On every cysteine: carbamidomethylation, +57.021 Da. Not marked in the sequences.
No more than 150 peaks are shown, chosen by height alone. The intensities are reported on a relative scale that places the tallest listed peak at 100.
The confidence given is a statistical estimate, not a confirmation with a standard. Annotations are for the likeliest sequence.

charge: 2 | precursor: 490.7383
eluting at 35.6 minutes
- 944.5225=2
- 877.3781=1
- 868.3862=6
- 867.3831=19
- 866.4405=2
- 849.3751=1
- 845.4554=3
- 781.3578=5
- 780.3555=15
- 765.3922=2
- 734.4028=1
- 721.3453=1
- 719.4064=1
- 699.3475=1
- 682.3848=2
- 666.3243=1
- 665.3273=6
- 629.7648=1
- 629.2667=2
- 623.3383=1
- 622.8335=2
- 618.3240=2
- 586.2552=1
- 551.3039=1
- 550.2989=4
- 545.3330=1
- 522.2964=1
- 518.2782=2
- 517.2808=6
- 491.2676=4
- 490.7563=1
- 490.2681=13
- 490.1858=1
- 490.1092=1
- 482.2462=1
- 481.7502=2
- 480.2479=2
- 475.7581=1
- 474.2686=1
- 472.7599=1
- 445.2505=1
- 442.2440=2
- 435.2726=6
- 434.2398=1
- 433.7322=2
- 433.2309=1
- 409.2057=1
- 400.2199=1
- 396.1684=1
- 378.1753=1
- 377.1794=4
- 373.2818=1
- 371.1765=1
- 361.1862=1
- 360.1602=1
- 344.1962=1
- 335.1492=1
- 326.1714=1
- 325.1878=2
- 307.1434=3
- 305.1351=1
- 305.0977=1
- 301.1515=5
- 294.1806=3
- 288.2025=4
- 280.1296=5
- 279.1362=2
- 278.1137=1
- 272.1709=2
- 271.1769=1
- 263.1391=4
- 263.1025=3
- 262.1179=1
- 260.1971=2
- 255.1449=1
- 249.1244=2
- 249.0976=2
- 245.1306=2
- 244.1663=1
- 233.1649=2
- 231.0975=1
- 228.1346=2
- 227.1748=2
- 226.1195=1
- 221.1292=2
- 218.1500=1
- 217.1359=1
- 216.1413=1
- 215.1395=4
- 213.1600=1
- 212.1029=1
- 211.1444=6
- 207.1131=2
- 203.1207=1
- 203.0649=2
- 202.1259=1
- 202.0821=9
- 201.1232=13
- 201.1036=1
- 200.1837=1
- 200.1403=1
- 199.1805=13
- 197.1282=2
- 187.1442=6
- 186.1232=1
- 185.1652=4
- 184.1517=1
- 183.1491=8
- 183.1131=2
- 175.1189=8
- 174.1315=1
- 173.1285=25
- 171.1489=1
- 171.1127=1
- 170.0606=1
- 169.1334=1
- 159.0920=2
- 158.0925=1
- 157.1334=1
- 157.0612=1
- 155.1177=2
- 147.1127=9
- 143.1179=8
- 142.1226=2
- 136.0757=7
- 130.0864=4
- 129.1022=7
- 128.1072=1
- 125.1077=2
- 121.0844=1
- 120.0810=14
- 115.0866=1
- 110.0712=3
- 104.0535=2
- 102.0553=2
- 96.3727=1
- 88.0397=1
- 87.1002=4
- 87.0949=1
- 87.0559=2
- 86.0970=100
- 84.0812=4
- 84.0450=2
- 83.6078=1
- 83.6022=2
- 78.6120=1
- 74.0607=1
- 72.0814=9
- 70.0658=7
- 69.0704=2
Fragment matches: y1 +R at 175.1189, y2 +L at 288.2025, y3 +F at 435.2726, y4 +D at 550.2989, y5 +D at 665.3273, y6 +D at 780.3555, y7 +S at 867.3831, b2 +LS at 201.1232, y1-17 at 158.0925, y2-17 at 271.1769, y7-18 at 849.3751, b2-18 at 183.1131, a2 at 173.1285, SD internal at 203.0649, DF internal at 263.1025, imm(L/I) at 86.0970, imm(D) at 88.0397, imm(F) at 120.0810, imm(L/I) isotope at 87.1002, imm(F) isotope at 121.0844, a2 isotope at 174.1315, b2 isotope at 202.1259, y4 isotope at 551.3039, y6 isotope at 781.3578, y7 isotope at 868.3862
Peptide call: LSDDDFLR - 99%
Mods: none | Explained intensity: 47% | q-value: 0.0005 | Precursor neutral mass: 979.462 Da

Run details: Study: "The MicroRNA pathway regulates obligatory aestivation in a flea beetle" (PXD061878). The sample was taken from Psylliodes chrysocephalus. Sample details: material: whole body, adult females (pool of 4). The protein sample was treated with trypsin for digestion. The mass spectrometer used was Q Exactive, with HCD as the fragmentation method.